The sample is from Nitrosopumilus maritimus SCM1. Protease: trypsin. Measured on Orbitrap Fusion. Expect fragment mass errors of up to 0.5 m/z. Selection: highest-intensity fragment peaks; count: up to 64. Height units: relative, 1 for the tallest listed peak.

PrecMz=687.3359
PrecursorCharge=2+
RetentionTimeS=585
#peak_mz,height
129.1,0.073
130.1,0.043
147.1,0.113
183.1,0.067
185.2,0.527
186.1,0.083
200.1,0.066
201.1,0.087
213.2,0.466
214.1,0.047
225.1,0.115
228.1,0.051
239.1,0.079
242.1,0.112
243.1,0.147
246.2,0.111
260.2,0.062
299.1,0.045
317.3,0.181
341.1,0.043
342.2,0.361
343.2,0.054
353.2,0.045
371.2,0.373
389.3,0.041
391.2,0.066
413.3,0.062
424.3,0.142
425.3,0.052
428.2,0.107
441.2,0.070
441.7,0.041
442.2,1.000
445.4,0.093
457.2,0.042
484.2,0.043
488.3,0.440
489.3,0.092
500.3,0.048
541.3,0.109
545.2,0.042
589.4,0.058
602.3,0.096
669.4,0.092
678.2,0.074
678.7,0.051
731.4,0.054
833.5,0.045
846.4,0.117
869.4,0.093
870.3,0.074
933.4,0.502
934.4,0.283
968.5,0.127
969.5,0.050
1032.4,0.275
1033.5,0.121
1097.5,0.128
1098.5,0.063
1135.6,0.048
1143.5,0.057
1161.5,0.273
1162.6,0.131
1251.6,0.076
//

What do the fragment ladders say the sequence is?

The precursor at m/z 687.3359, charge 2+, has a neutral mass of 1372.657 Da.

Start at 19.018 (water plus a proton) and follow the y series from the C-terminus:
y1 147.1: +128.1 = K/Q
y3 391.2: +244.1 = a gap that may be D + E, or F + P, or L/I + M, or M(+15.99) + P (this step gives no order)
y4 488.3: +97.1 = P
y5 602.3: +114.0 = N
y6 731.4: +129.1 = E
y7 846.4: +115.0 = D
y8 933.4: +87.0 = S
y9 1032.4: +99.0 = V
y10 1161.5: +129.1 = E
Last y ion to MH+: 212.2 = a gap that may be D + P, or L/I + V (this step gives no order)

Take a proton (1.007) as the start and read the b series from the N-terminus:
b2 213.2: +212.2 = a gap that may be D + P, or L/I + V (this step gives no order)
b3 342.2: +129.0 = E
b4 441.2: +99.0 = V

Partial sequence: [212.2 Da]EVSDENP[244.1 Da](K/Q).

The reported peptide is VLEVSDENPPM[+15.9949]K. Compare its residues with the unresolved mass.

- VL: calculated 212.152, observed 212.2
- PM[+15.9949]: calculated 244.088, observed 244.1
Peptide mass: 1372.654 Da (calculated).

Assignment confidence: secure, 99%
Ion assignments:
185.2 → a2
933.4 → y8
213.2 → b2
488.3 → y4
342.2 → b3
934.4 → y8 isotope
1032.4 → y9
1161.5 → y10
1162.6 → y10 isotope
1033.5 → y9 isotope
846.4 → y7
147.1 → y1
602.3 → y5
869.4 → b8-NH3
489.3 → y4 isotope
129.1 → y1-H2O
441.2 → b4
391.2 → y3
413.3 → a4
1143.5 → y10-H2O
731.4 → y6
500.3 → a5